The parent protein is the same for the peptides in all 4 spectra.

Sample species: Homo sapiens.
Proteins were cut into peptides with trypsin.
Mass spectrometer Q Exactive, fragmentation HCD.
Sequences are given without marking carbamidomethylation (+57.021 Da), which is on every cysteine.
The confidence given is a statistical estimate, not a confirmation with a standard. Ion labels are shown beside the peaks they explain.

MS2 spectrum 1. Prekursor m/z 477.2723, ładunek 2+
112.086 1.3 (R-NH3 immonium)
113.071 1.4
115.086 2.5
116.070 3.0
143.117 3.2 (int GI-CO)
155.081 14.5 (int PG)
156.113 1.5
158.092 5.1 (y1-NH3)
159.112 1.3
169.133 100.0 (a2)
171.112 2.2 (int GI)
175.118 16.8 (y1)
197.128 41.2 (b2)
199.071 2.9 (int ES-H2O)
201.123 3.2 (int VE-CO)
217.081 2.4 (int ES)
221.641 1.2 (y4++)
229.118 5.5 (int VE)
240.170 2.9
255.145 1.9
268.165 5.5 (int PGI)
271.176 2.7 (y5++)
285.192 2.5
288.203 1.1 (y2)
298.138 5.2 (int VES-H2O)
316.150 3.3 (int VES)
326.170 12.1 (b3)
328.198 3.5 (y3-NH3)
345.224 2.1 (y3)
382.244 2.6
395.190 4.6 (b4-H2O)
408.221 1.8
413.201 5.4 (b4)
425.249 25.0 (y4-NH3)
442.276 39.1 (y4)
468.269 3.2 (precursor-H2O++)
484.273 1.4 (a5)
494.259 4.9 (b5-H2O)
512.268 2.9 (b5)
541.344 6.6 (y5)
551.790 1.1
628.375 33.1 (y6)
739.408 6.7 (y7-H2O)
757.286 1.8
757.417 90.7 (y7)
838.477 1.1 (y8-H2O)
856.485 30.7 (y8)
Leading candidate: PVESVPGIR
Reliability: almost certain, 99%
Alternative assignments: none close

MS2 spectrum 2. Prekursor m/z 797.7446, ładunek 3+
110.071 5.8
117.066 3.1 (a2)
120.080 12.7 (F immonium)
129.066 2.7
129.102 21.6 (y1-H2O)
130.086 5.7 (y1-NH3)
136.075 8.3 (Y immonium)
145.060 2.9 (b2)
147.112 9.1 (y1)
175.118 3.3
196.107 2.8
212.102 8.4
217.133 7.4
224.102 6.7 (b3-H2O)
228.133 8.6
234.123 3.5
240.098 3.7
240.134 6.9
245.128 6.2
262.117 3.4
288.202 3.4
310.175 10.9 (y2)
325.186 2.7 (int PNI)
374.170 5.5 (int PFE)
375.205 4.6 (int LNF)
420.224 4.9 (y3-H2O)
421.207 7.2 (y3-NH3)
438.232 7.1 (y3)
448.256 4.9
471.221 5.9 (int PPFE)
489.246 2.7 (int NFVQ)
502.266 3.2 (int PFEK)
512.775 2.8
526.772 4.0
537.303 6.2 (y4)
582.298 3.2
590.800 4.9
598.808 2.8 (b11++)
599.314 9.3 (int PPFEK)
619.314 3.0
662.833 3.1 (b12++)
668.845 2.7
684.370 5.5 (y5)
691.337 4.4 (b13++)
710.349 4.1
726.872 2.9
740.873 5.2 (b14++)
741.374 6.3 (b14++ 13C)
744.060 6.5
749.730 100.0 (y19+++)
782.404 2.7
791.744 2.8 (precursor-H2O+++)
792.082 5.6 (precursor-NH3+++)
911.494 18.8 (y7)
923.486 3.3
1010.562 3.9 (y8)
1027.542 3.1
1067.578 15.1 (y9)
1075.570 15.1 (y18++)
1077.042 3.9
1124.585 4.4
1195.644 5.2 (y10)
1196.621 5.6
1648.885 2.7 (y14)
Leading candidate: GSPPFEKPNIEQGVLNFVQYK
Reliability: almost certain, 99%
Alternative assignments: none close

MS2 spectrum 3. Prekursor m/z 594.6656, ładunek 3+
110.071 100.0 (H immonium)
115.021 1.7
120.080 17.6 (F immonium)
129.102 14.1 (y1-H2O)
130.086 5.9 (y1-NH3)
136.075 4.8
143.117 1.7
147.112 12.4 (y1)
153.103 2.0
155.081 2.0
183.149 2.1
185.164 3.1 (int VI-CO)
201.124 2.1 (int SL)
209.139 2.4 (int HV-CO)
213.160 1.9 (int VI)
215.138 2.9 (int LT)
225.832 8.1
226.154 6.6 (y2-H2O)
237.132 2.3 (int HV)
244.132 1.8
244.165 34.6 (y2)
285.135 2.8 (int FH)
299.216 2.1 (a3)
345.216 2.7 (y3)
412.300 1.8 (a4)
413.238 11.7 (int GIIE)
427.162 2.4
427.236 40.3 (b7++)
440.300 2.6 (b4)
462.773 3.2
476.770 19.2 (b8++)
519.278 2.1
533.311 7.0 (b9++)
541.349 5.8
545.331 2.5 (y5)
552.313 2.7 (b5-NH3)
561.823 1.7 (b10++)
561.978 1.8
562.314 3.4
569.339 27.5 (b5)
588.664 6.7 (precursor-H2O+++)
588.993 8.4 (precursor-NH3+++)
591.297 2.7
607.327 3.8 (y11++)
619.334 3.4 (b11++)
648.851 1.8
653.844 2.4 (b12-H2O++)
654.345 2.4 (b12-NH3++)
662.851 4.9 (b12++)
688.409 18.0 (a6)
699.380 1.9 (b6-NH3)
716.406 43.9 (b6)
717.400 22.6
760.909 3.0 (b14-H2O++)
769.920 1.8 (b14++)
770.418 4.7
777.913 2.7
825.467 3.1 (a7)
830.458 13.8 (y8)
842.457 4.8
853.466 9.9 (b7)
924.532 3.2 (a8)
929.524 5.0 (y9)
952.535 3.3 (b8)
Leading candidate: RGIIEFHVIGN(+0.98)SLTPK
Reliability: highly likely, 95%
Alternative assignments: none close

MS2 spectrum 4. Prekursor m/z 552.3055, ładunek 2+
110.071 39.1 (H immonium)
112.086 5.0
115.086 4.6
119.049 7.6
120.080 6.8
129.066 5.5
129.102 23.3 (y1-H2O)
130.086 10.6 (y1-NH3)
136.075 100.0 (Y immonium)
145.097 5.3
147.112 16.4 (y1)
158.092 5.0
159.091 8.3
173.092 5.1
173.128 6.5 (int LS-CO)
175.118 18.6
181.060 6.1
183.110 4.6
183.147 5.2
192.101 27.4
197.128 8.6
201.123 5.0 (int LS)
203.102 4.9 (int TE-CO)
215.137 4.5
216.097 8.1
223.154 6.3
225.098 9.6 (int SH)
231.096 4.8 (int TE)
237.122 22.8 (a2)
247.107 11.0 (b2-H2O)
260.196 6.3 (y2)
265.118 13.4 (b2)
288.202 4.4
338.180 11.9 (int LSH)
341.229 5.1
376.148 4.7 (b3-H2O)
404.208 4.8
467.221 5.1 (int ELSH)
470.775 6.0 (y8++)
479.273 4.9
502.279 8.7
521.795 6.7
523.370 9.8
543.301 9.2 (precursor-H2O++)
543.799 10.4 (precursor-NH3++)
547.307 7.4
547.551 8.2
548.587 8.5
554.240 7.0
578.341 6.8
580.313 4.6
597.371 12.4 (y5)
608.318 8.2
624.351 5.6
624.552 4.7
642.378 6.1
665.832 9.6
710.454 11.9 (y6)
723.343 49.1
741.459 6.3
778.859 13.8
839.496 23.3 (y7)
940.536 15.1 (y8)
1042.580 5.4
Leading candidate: YTELSHIIK
Reliability: almost certain, 99%
Alternative assignments: none close

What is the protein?
Histone acetyltransferase KAT2A (KAT2A, Q92830).

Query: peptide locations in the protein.
GSPPFEKPNIEQGVLNFVQYK (222-242), RGIIEFHVIGNSLTPK (496-511), YTELSHIIK (661-669), PVESVPGIR (704-712).

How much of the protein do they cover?
covered=55; length=837 residues; coverage=7%